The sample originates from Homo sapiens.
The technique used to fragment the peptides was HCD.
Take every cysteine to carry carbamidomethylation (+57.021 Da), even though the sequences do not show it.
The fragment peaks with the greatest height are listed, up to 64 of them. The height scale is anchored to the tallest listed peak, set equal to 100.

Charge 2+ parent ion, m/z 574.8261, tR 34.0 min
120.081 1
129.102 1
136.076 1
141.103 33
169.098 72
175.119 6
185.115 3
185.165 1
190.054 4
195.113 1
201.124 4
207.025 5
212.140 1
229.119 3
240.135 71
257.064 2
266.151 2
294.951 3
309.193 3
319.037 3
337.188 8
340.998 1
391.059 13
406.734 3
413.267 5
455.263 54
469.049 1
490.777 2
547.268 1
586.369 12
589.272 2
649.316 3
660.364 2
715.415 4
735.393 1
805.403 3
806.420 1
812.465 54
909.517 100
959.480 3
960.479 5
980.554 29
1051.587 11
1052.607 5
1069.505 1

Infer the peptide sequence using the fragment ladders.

The precursor sits at m/z 574.8261 with charge 2+, so the neutral mass is 1147.638 Da.

y-ion series, C-terminus onward, starting at 19.018 (water plus a proton):
y1 175.119: +156.101 = R
y ion 586.369: +411.250 = a gap, left open
y ion 715.415: +129.046 = E
y ion 812.465: +97.050 = P
y ion 909.517: +97.052 = P
y ion 980.554: +71.037 = A
y ion 1051.587: +71.033 = A
MH+ minus the last y ion: 97.06 = P

b ladder, read from the N-terminal end, beginning with a proton (1.007):
b2 169.098: +168.091 = possibly A + P (order not shown)
b3 240.135: +71.037 = A
b4 337.188: +97.053 = P

The steps fix PAAPPE[gap 411.250]R, where a mass stands for residues that they leave open.

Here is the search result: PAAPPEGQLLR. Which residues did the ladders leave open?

411.250 = GQLL (calculated 411.248)
The peptide's calculated mass is 1147.635 Da.

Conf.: high, 99%
Annotation:
  141.103 a(2)
  169.098 b(2)
  175.119 y(1)
  195.113 PP internal
  212.140 a(3)
  240.135 b(3)
  266.151 APP internal
  309.193 a(4)
  337.188 b(4)
  406.734 y(7)(2+)
  455.263 y(8)(2+)
  490.777 y(9)(2+)
  586.369 y(5)
  715.415 y(6)
  812.465 y(7)
  909.517 y(8)
  980.554 y(9)
  1051.587 y(10)